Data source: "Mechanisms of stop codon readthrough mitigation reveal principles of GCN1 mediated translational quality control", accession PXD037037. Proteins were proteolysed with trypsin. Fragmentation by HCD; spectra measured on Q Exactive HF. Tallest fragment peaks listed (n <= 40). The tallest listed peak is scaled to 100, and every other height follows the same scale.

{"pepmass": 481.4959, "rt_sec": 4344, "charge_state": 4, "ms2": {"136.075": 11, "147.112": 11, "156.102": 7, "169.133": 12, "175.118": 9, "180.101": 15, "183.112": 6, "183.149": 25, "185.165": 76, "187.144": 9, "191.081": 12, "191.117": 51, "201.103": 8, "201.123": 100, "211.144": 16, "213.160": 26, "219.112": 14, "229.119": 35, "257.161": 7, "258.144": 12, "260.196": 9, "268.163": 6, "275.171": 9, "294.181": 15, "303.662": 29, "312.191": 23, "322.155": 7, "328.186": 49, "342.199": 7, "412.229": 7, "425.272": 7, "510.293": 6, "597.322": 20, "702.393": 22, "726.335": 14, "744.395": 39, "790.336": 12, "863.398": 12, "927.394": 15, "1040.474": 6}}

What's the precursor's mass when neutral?
Applying (m/z − 1.00728) × 4 yields 1921.954 Da.

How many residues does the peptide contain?
It contains 16 residues.

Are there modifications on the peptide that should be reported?
Yes - carbamidomethylation on C12 and oxidation on M13.

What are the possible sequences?
VLDIMPLTLHAC[Carbamidomethyl]M[Oxidation]HQK
Probability correct: 0.99
Not ruled out: none

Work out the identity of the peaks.
147.112 (y1), 185.165 (a2), 213.160 (b2), 257.161 (y2-18), 258.144 (y2-17), 275.171 (y2), 294.181 (int(PLT-18)), 312.191 (int(PLT)), 328.186 (b3), 342.199 (int(LDI)), 412.229 (y3), 425.272 (int(PLTL)), 726.335 (y6-64), 790.336 (y6), 863.398 (y7-64), 927.394 (y7), 1040.474 (y8)

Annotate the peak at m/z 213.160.
Peak m/z 213.160 -> b2: the first 2 residues (VL), charge 1+.

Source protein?
ATP-dependent RNA helicase DDX24 (DDX24, Q9GZR7, Homo sapiens), residues 609 to 624.

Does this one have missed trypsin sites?
The peptide contains none.